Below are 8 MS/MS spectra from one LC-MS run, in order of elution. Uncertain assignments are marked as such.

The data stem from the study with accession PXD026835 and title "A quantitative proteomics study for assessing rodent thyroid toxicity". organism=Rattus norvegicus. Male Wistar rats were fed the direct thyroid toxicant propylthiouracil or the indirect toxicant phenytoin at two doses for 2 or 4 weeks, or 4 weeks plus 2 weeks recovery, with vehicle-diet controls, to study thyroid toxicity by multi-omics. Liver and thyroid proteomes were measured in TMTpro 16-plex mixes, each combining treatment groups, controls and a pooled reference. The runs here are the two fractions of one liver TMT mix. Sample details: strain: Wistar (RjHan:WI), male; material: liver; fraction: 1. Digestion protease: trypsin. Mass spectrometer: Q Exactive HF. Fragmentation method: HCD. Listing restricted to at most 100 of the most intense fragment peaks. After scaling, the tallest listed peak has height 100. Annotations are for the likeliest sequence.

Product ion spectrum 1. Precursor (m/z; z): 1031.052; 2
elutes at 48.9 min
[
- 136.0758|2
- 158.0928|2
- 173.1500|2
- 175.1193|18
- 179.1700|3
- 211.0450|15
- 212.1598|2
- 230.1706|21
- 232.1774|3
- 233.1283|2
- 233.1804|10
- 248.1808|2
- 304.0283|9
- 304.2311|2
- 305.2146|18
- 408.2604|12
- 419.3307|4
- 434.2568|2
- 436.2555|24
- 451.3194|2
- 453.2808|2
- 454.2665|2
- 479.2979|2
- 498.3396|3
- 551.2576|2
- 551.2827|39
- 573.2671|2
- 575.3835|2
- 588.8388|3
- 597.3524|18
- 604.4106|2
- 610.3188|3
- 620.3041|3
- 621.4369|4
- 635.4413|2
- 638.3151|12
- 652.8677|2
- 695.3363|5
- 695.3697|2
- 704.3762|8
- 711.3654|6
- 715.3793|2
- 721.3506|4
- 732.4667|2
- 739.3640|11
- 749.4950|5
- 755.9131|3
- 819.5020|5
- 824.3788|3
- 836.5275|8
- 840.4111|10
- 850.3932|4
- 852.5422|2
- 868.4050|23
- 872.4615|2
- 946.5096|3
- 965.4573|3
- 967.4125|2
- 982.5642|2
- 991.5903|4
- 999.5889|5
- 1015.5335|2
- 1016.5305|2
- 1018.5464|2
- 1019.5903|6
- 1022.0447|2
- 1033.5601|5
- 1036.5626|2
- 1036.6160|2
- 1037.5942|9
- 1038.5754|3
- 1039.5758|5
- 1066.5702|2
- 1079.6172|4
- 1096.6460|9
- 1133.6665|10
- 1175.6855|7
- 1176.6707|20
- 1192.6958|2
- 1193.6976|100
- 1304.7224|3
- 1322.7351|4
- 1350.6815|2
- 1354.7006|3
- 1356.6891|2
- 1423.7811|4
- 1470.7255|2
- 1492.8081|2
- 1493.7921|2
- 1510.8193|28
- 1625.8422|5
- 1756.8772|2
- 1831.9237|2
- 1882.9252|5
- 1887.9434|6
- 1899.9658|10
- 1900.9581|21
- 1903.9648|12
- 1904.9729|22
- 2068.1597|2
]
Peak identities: none
Top candidate: unidentified
Observed mass: 2060.089 Da

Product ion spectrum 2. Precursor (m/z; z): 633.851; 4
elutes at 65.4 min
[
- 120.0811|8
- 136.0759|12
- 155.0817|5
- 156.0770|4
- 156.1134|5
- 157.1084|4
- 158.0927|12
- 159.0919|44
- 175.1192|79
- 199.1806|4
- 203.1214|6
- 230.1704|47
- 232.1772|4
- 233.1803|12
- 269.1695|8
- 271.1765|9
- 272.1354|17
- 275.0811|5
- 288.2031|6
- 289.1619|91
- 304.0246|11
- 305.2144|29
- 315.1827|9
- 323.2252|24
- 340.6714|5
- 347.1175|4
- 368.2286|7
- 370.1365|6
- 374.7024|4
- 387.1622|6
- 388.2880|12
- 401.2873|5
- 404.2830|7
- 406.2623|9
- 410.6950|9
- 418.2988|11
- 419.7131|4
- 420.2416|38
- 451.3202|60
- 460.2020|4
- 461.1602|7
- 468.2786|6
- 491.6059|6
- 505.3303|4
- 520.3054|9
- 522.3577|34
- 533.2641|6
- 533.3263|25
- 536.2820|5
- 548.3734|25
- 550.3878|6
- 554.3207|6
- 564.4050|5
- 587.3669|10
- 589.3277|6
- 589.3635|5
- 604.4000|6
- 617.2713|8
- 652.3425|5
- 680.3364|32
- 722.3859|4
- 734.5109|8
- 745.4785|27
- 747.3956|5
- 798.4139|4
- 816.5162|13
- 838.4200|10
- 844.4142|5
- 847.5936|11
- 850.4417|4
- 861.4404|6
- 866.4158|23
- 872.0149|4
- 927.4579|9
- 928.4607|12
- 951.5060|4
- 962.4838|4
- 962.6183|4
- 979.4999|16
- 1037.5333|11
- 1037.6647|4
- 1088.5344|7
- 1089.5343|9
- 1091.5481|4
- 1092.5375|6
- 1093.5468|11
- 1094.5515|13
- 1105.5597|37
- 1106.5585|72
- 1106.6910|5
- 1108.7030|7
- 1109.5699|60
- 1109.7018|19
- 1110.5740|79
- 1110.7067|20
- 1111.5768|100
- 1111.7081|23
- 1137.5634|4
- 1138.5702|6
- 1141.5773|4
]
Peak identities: none
Top candidate: none found
Observed mass: 2531.375 Da

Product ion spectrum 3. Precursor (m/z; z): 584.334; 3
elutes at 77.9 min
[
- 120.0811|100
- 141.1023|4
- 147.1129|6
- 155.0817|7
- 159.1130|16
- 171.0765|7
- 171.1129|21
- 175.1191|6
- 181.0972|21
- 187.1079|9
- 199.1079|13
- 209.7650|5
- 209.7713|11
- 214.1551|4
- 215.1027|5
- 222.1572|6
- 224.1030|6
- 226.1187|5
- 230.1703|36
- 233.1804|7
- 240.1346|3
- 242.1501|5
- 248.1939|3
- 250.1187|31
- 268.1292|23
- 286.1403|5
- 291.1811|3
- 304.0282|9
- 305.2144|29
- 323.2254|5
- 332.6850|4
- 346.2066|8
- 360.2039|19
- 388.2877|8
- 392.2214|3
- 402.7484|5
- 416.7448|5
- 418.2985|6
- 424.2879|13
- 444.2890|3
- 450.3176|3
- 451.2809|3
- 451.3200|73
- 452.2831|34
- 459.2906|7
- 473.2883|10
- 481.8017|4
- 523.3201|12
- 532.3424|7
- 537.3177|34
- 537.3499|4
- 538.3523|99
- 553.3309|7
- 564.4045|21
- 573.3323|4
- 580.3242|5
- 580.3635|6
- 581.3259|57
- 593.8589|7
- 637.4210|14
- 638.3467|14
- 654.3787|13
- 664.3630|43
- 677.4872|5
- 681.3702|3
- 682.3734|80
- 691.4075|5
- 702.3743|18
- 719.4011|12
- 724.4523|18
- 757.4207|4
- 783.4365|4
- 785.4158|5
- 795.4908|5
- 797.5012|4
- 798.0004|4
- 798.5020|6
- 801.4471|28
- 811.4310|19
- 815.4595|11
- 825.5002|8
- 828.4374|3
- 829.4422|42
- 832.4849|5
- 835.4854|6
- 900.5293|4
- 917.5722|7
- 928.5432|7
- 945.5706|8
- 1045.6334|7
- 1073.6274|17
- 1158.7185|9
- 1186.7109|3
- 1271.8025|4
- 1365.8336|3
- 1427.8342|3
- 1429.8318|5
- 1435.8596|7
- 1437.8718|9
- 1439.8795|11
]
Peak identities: y1 (451.3200), y2 (538.3523), y3 (637.4210), y4 (724.4523), y5 (825.5002), b1 (452.2831), b2 (581.3259), b3 (682.3734), b4 (829.4422), b3-H2O (664.3630), b4-H2O (811.4310), a1 (424.2879), a2 (553.3309), a3 (654.3787), a4 (801.4471), int. SV-CO (159.1130), int. PT-CO (171.1129), int. PT-H2O (181.0972), int. SV (187.1079), int. PT (199.1079), int. PTS-H2O (268.1292), int. PTS (286.1403), imm F (120.0811), whole tag (305.2144)
Top candidate: (+304.21)-FETFPTSVSK(+304.21)
Conf.: 99%
Modified residues: a TMTpro tag on the N-terminus and a TMTpro tag on K10 | Monoisotopic mass: 1749.9798 Da | Observed mass: 1749.980 Da
Further peaks fit a co-eluting peptide: (+304.21)-REEILQILK(+304.21)/3 at m/z 584.04, with y2 (564.4045), y3 (677.4872), b3 (719.4011), b4 (832.4849), b5 (945.5706), b6 (1073.6274), b7 (1186.7109)

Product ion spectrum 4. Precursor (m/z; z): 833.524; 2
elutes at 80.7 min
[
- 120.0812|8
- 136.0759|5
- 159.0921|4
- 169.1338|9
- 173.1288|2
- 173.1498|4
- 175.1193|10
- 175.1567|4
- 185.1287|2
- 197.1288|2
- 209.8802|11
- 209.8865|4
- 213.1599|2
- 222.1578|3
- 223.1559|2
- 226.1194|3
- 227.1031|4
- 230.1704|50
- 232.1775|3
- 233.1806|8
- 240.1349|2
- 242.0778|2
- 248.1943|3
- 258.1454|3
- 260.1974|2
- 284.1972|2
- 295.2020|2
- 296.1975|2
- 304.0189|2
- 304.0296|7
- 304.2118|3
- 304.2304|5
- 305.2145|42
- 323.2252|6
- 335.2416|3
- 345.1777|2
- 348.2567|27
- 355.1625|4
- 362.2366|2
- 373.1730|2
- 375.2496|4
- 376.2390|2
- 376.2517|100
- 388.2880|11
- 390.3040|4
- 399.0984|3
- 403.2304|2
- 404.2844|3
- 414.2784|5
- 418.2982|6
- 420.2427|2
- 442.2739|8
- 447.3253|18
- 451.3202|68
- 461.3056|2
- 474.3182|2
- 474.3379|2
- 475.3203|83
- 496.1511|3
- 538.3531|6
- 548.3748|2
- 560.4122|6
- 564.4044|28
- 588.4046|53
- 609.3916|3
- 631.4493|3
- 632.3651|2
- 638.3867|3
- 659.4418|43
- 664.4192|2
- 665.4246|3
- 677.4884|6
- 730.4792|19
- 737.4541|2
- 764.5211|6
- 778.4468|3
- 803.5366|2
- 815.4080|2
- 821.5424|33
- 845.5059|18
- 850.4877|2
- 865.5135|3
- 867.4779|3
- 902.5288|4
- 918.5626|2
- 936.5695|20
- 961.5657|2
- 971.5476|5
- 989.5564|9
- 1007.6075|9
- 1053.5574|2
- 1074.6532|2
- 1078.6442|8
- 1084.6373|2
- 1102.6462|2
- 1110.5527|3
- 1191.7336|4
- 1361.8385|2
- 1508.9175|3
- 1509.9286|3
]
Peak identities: y1 (451.3202), y2 (564.4044), y3 (677.4884), y4 (764.5211), y5 (821.5424), y7 (1007.6075), b1 (376.2517), b4 (659.4418), b6 (845.5059), b7 (902.5288), b8 (989.5564), b9 (1102.6462), y5-H2O (803.5366), b8-H2O (971.5476), b9-H2O (1084.6373), a1 (348.2567), a4 (631.4493), a8 (961.5657), a9 (1074.6532), int. GSL-H2O (240.1349), int. GSL (258.1454), int. GLL (284.1972), whole tag (305.2145)
Top candidate: (+304.21)-AGLLEGGSLLK(+304.21)
Conf.: 98%
Modified residues: a TMTpro tag on the N-terminus and a TMTpro tag on K11 | Monoisotopic mass: 1665.0322 Da | Observed mass: 1665.033 Da

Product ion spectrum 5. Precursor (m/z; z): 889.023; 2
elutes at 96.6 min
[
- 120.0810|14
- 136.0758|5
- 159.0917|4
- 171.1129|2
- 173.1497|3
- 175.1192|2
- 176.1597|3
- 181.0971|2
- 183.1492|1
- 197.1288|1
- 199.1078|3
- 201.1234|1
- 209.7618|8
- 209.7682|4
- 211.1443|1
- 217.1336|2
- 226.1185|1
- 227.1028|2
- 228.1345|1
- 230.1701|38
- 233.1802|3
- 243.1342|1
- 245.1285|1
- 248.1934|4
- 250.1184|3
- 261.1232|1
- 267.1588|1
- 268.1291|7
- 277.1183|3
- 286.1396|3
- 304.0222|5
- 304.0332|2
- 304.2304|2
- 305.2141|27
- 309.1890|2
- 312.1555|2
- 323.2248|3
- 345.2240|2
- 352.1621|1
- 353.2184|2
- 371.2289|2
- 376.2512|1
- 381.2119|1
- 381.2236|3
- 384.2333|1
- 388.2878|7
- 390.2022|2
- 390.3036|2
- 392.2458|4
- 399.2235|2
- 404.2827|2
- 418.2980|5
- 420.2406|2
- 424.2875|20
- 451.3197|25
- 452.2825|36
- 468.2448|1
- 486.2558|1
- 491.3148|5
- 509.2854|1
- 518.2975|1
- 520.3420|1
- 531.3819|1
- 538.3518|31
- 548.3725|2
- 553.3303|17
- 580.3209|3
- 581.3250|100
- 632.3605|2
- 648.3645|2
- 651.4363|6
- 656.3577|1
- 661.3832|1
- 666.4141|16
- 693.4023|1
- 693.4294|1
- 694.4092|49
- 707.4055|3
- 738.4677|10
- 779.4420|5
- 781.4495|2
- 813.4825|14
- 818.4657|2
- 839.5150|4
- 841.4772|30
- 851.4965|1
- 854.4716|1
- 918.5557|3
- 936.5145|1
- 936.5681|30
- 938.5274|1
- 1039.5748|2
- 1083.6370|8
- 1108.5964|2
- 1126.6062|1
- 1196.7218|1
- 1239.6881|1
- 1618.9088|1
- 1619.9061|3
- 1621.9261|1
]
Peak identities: y1 (451.3197), y2 (538.3518), y3 (651.4363), y4 (738.4677), y5 (839.5150), y6 (936.5681), y7 (1083.6370), y8 (1196.7218), b1 (452.2825), b2 (581.3250), b3 (694.4092), b4 (841.4772), b5 (938.5274), b6 (1039.5748), b7 (1126.6062), b8 (1239.6881), y2-H2O (520.3420), y6-H2O (918.5557), b7-H2O (1108.5964), a1 (424.2875), a2 (553.3303), a3 (666.4141), a4 (813.4825), int. PT-CO (171.1129), int. PT-H2O (181.0971), int. PT (199.1078), int. SI (201.1234), int. FP-CO (217.1336), int. EI (243.1342), int. FP (245.1285), int. PTS-H2O (268.1291), int. PTS (286.1396), int. EIF (390.2022), int. PTSI (399.2235), int. PTSIS (486.2558), imm F (120.0810), whole tag (305.2141)
Top candidate: (+304.21)-FEIFPTSISK(+304.21)
Conf.: 99%
Modified residues: a TMTpro tag on the N-terminus and a TMTpro tag on K10 | Monoisotopic mass: 1776.0319 Da | Protein: UDP-glucuronosyltransferase (LOC134478834, A0ABK0L4Q8) | Observed mass: 1776.031 Da

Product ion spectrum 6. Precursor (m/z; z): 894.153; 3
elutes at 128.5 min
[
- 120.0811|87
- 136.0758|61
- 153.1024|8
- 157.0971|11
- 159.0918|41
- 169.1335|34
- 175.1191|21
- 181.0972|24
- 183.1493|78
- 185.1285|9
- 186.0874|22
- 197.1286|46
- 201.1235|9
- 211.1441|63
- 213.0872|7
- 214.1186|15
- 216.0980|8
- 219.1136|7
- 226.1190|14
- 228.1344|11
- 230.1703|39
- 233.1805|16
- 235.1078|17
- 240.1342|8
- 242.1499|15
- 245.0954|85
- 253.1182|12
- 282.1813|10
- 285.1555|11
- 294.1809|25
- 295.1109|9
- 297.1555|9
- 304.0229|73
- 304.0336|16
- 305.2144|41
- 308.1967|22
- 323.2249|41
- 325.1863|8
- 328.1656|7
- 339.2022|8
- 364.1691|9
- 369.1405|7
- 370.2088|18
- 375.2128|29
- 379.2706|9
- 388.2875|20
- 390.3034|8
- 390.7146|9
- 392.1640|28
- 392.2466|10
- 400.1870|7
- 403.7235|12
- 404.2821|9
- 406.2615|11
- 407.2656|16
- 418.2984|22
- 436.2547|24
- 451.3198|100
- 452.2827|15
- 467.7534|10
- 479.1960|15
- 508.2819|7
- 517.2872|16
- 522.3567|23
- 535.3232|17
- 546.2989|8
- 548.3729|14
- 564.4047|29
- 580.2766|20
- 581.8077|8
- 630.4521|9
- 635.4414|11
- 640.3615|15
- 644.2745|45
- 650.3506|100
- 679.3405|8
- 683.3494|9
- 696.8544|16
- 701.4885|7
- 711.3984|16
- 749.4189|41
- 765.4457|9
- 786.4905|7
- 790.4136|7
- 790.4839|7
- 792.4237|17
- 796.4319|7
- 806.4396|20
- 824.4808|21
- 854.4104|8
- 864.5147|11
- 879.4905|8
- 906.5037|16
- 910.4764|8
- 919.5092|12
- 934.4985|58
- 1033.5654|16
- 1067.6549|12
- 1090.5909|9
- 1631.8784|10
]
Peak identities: y1 (451.3198), y2 (564.4047), y3 (635.4414), b3 (679.3405), b4 (792.4237), b6 (1033.5654), b2-H2O (546.2989), imm F (120.0811), imm Y (136.0758), whole tag (305.2144)
Top candidate: (+304.21)-QMDLLQEFYETTLEALK(+304.21)
Conf.: 55%
Observed mass: 2679.437 Da

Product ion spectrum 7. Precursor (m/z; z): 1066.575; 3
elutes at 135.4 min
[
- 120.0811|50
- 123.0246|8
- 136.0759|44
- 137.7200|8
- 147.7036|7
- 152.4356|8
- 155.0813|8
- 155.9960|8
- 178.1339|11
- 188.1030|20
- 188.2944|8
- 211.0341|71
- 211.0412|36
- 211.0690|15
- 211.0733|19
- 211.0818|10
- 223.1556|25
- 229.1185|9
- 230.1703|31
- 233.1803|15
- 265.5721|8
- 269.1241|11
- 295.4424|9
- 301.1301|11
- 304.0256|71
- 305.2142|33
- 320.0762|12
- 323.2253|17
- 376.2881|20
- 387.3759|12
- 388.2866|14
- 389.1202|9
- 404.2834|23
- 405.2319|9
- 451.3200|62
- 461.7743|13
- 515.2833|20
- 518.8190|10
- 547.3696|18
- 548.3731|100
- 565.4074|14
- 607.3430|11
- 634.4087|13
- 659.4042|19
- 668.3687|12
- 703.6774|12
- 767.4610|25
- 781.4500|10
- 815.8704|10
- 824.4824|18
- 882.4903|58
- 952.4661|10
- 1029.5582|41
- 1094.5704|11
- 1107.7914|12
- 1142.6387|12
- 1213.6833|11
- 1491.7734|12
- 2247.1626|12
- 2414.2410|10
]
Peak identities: y1 (451.3200), y2 (548.3731), y4 (824.4824), b1 (404.2834), b4 (767.4610), b5 (882.4903), b6 (1029.5582), b7 (1142.6387), b8 (1213.6833), b10 (1491.7734), y3-H2O (659.4042), y17-NH3 (2414.2410), a1 (376.2881), int. DI (229.1185), int. YH (301.1301), imm F (120.0811), imm Y (136.0759), whole tag (305.2142)
Top candidate: (+304.21)-VTYVDFLAYDILDQYHIFEPK(+304.21)
Conf.: 99%
Modified residues: a TMTpro tag on the N-terminus and a TMTpro tag on K21 | Monoisotopic mass: 3196.6982 Da | Observed mass: 3196.703 Da

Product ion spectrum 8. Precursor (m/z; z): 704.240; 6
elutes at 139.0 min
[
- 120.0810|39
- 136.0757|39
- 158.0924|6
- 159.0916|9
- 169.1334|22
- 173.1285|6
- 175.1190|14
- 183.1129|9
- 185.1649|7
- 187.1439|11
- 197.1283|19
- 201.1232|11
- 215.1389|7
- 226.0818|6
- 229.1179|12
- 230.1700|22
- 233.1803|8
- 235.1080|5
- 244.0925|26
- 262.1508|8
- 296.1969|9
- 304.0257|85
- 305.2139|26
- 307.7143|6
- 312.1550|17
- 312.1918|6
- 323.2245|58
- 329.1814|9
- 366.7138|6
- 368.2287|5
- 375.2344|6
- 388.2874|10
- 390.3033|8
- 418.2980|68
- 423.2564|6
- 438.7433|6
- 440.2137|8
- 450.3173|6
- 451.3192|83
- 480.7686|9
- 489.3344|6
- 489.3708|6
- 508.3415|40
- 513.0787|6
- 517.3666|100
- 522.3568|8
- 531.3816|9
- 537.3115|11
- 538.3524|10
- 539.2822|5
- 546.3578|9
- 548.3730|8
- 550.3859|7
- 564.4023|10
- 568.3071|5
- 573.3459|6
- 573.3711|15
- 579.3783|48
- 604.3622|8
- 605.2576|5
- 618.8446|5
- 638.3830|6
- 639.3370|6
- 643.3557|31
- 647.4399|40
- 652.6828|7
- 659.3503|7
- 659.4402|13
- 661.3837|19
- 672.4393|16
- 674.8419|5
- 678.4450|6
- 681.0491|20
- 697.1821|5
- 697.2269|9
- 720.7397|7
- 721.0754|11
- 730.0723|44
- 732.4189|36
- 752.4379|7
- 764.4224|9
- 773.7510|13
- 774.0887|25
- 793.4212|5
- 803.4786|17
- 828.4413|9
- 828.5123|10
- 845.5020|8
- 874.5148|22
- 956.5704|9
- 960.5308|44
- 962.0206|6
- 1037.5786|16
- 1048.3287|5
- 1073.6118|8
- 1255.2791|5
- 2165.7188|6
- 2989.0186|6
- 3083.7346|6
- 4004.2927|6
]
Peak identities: none
Top candidate: not identified
Observed mass: 4219.396 Da